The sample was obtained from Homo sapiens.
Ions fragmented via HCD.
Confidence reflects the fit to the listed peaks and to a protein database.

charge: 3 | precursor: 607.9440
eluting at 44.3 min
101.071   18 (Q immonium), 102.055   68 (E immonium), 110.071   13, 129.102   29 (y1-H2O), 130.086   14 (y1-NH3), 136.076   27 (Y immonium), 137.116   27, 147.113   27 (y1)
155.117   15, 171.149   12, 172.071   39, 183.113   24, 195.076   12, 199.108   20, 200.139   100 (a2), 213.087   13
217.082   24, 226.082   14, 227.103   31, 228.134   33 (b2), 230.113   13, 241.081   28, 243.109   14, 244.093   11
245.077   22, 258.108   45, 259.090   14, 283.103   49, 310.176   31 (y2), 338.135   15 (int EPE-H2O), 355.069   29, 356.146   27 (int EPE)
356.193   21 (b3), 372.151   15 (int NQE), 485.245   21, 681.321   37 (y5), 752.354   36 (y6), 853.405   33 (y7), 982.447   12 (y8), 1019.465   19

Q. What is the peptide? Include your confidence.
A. NIQEPEEETANQEYK - high, 99%

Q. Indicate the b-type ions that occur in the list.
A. b2 and b3.

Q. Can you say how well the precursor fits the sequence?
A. Computed m/z 607.9428, giving +2.0 ppm error.

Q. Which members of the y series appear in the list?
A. y1, y2, y5, y6, y7 and y8.

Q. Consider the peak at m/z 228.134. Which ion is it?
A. mz=228.134; ion=b2; description=the first 2 residues (NI), charge 1+